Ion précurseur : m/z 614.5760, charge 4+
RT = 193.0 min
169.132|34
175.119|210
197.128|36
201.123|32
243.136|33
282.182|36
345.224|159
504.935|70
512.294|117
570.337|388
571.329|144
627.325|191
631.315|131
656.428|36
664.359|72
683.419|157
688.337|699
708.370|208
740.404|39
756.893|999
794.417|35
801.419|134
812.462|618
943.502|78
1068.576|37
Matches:
  RVLSNLEMPPSYSQLLDSLHR [0.99]
Mods: none
Calculated mass: 2454.2689 Da
Precursor error: +2.4 ppm
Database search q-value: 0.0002
Source protein: Transcriptional regulator FleQ (fleQ, Q88ET0)
Residues: 100-120
Precursor neutral mass: 2454.275 Da
Residues whose order the peaks leave open: R1-N5, P10-Y12, S13-L15, S18-H20
Ions assigned: y(1) at 175.119, y(4) at 512.294, y(5) at 627.325, y(6) at 740.404, y(9) at 1068.576, y(12)++ at 708.370, y(13)++ at 756.893, y(13)+++ at 504.935, b(5) at 570.337, b(6) at 683.419, b(7) at 812.462, b(8) at 943.502, LS internal at 201.123, LE internal at 243.136

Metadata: The specimen is from Pseudomonas putida KT2440. Sample details: strain: PaW85 (KT2440 isogenic); material: whole cells; genotype: wild type; medium: M9 glucose + casamino acids; time: mid-log phase. The protein sample was treated with trypsin for digestion. Recorded on LTQ Orbitrap XL.